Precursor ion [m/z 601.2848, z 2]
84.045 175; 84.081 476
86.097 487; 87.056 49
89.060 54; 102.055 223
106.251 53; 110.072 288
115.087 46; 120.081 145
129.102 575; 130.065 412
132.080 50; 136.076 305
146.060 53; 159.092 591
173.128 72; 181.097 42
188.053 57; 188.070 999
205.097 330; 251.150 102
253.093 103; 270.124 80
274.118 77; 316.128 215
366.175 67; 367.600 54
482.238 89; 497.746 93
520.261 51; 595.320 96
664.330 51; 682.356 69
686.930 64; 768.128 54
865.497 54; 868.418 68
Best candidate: KTDHLSWEW
Assignment confidence: confident, 99%
Elemental formula: C56H76N14O16 | Calculated mass: 1200.5564 Da | Mass error: -1.1 ppm | Bonds covered: 5 of 8 | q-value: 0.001 | Source protein: Rho GDP-dissociation inhibitor 1 (ARHGDIA, P52565) | Location: 186-194 | Residues whose order the peaks leave open: K1-H4
What each peak is: 84.045 = Imm-E-H2O, 84.081 = Imm-K-NH3, 86.097 = Imm-L/I, 102.055 = Imm-E, 110.072 = Imm-H, 159.092 = Imm-W, 205.097 = y1, 316.128 = y2-H2O, 366.175 = internal-DHL, 482.238 = b4, 595.320 = b5, 664.330 = b6-H2O, 682.356 = b6, 868.418 = b7

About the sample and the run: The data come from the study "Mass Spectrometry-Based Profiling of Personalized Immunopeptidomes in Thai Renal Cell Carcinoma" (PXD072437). The sample was prepared from Homo sapiens. Sample conditions: material: kidney tumour tissue; clinical group: renal cell carcinoma; extract: HLA class I immunopeptides (W6/32 immunoprecipitation); fraction: 6. No enzymatic digestion preceded the measurement of these peptides. MS instrument: Q Exactive HF.